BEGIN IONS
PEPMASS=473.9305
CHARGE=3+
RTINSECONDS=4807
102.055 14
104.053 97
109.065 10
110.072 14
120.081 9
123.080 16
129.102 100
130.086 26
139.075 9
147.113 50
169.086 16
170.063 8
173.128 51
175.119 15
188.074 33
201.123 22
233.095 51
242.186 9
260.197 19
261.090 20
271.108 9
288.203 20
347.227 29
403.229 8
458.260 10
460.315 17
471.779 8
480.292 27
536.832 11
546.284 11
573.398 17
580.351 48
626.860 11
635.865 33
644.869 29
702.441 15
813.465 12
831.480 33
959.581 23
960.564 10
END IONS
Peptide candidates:
1) MESLKEELLSLK 0.99
Elemental formula: C62H110N14O21S
Error: +0.4 ppm
Matched intensity: 79%
From protein: Keratin, type I cuticular Ha3-II (KRT33B, Q14525)
Protein's organism: Homo sapiens
What each peak is:
102.055  immonium E
104.053  immonium M
129.102  y1-H2O
130.086  y1-NH3
147.113  y1
173.128  int(SL-CO)
201.123  int(SL)
233.095  a2
242.186  y2-H2O
260.197  y2
261.090  b2
347.227  y3
458.260  int(ESLK)
460.315  y4
471.779  y8-NH3++
480.292  y8++
536.832  y9++
573.398  y5
580.351  y10++
635.865  y11-H2O++
644.869  y11++
702.441  y6
813.465  y7-H2O
831.480  y7
959.581  y8

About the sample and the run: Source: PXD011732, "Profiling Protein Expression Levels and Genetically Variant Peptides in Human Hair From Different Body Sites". Organism of origin: Homo sapiens. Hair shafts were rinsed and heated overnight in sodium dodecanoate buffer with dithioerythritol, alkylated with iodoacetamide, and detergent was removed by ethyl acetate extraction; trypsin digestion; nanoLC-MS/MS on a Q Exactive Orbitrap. The proteins underwent trypsin digestion. Recorded with HCD fragmentation (instrument: Q Exactive).